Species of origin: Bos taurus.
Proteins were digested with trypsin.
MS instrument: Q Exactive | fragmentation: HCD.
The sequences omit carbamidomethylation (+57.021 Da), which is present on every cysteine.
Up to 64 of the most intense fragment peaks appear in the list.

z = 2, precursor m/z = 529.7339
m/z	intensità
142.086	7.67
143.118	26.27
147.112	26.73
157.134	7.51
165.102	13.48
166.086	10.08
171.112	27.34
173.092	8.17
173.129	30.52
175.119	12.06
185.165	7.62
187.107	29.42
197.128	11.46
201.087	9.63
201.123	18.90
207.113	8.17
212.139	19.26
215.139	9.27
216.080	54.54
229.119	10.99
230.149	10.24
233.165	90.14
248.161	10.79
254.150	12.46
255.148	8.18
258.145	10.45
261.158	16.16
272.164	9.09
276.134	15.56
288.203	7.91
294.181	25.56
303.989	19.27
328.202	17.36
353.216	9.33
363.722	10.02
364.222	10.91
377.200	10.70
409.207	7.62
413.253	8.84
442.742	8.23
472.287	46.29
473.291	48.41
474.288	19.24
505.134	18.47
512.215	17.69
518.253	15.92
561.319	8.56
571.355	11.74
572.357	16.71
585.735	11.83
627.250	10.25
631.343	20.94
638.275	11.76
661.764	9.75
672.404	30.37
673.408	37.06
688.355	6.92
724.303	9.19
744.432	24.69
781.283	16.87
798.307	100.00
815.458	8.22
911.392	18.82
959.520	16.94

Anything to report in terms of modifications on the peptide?
No reportable modification.

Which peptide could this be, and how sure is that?
FICNDDFK
Estimated confidence: 99%

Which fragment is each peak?
147.11	y1
294.18	y2
409.21	y3
638.28	y5
798.31	y6
911.39	y7
261.16	b2
781.28	y6-NH3
233.17	a2
505.13	CNDD internal

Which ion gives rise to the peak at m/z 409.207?
mz=409.207; ion=y3; description=the last 3 residues (DFK), charge 1+

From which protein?
Cullin-4B (CUL4B, A0AAA9T9F6), residues 823 to 830.